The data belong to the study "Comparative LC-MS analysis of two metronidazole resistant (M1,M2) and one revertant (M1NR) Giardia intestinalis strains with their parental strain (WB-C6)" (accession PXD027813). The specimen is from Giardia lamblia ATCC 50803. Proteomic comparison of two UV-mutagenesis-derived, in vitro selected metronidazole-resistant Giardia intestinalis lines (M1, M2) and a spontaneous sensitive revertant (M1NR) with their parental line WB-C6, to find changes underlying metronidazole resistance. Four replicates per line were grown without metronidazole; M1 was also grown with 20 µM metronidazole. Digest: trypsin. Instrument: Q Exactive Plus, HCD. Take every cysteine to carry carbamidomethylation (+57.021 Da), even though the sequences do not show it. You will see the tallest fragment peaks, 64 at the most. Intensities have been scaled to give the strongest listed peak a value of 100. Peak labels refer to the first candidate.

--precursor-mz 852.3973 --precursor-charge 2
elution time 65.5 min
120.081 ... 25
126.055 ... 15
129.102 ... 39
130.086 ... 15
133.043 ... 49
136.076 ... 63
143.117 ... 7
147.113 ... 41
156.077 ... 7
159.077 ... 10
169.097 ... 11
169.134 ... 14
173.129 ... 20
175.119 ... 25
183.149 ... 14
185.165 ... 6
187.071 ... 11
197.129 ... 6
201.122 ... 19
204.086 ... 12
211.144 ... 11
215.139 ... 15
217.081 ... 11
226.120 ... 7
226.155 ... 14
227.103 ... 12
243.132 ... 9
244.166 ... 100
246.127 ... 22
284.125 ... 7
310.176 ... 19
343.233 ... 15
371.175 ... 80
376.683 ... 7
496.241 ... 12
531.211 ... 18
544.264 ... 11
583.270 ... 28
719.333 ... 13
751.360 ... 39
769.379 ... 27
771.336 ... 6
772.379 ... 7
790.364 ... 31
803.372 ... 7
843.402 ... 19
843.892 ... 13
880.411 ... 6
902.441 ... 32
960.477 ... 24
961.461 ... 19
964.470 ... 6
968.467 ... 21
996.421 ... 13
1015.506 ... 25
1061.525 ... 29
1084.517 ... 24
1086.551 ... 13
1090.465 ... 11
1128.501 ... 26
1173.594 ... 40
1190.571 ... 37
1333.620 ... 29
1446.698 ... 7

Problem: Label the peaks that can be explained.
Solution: y1 at 147.113, y2 at 244.166, y3 at 343.233, y8 at 902.441, y10 at 1086.551, y11 at 1173.594, y12 at 1333.620, y13 at 1446.698, y14(2+) at 772.379, b3 at 371.175, b4 at 531.211, y1-H2O at 129.102, y1-NH3 at 130.086, y2-H2O at 226.155, a1 at 133.043, prec-H2O(2+) at 843.402, prec-NH3(2+) at 843.892

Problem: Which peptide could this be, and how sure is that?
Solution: CPLCSAINVCGEVPK
Probability: 0.98

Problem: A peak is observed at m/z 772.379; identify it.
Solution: m/z 772.379 represents y14(2+), namely the last 14 residues (PLCSAINVCGEVPK), charge 2+.

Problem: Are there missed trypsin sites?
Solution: No.

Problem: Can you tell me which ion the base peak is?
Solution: The annotation at m/z 244.166 is y2, which stands for the last 2 residues (PK), charge 1+.

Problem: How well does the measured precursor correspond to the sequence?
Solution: Compared with the calculated m/z (852.3993), the error amounts to -2.4 ppm.